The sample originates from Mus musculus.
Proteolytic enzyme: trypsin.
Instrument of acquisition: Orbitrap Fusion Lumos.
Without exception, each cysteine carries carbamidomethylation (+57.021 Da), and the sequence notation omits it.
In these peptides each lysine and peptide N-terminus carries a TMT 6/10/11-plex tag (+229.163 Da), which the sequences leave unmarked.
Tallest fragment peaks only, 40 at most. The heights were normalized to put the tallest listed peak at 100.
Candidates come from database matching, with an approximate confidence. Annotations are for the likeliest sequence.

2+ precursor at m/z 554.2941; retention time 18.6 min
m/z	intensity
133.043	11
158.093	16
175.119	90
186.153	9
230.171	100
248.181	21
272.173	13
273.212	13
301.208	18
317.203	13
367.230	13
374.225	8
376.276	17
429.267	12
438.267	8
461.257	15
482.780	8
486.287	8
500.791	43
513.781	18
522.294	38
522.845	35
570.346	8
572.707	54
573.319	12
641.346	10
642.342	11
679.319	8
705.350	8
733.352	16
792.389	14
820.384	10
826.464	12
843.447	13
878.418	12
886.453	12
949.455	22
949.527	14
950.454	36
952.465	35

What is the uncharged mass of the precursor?
The expression (m/z − 1.00728) × 2 evaluates to 1106.574 Da.

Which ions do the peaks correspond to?
y(1) +R	175.119
y(6)	679.319
b(1) +A	301.208
b(2) +Q	429.267
b(3) +G	486.287
b(4) +S	573.319
b(5) +C	733.352
b(6) +S	820.384
y(1)-NH3	158.093
a(1)	273.212
a(6)	792.389
C(cam) immonium	133.043
whole tag	230.171

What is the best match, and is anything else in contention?
AQGSCSLR
Confidence in the match: 99%

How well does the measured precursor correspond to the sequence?
The calculated m/z equals 554.2925; accordingly, the error equals +2.8 ppm.

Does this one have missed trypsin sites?
Missed cleavages: none.

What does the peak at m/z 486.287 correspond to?
The signal at m/z 486.287 corresponds to b(3), namely the first 3 residues (AQG), charge 1+.